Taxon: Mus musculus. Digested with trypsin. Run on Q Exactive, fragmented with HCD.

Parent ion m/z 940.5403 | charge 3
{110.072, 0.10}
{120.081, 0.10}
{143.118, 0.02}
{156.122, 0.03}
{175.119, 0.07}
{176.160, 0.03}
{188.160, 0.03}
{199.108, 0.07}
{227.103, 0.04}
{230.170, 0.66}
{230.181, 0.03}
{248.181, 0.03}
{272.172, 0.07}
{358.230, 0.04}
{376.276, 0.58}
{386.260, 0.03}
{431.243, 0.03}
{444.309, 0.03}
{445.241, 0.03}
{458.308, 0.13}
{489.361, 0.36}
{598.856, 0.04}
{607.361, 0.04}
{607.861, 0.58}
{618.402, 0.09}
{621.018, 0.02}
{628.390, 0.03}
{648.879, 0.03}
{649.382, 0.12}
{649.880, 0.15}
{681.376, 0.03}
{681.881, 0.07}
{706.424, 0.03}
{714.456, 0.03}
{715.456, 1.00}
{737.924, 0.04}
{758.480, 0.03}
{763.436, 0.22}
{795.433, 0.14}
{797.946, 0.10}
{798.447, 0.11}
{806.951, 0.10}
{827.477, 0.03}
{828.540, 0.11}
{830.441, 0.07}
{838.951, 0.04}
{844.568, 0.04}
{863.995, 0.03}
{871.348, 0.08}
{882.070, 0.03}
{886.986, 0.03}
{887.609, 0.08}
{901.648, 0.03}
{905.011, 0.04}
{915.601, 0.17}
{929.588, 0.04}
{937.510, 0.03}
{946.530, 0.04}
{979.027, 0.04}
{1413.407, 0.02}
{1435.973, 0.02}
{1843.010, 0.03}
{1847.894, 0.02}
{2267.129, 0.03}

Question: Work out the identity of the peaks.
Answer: 199.11 -> PE-CO internal; 227.10 -> PE internal; 230.17 -> tag ion; 358.23 -> y4++; 376.28 -> y1+; 458.31 -> b5++; 489.36 -> y2+; 598.86 -> b8-H2O++; 607.36 -> y9-NH3++; 607.86 -> b8++; 618.40 -> y3+; 681.38 -> b9++; 715.46 -> y4+; 737.92 -> b10++; 795.43 -> b11++; 828.54 -> y5+; 830.44 -> b12-NH3++; 838.95 -> b12++; 844.57 -> b4+; 886.99 -> b13-NH3++; 887.61 -> a5+; 915.60 -> b5+; 929.59 -> y6+; 937.51 -> b14-NH3++

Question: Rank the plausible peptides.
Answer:
- [TMT6plex]-LK[TMT6plex]GSAPSDM[Oxidation]LDSLTTIPELK[TMT6plex] - 99%

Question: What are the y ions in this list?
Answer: y1, y2, y3, y4, y5 and y6.

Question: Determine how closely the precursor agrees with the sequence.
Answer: Since the calculated m/z is 940.5396, the error works out to +0.7 ppm.

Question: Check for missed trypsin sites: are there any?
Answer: 1; cleavage was missed after K2.